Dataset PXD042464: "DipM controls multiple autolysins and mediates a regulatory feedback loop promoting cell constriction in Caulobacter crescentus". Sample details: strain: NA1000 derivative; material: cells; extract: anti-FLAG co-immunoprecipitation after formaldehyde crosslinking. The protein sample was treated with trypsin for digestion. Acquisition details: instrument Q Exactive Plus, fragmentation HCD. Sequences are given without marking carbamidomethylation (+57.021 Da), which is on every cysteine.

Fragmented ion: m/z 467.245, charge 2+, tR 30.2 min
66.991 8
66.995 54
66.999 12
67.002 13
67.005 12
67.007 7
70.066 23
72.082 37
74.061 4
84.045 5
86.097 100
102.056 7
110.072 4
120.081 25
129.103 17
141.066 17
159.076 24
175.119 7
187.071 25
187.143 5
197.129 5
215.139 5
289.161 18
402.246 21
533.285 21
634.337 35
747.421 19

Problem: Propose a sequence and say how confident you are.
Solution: GELTMLGGR (99%)

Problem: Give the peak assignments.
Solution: 74.061 immonium T; 84.045 immonium E-H2O; 86.097 immonium L/I; 102.056 immonium E; 159.076 a2; 175.119 y1; 187.071 b2; 187.143 internal-LT-CO; 197.129 internal-LT-H2O; 215.139 internal-LT; 289.161 y3; 402.246 y4; 533.285 y5; 634.337 y6; 747.421 y7

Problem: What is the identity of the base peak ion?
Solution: The signal at m/z 86.097 is annotated immonium L/I: the immonium ion of leucine or isoleucine.

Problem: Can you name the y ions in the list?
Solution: y1, y3, y4, y5, y6 and y7.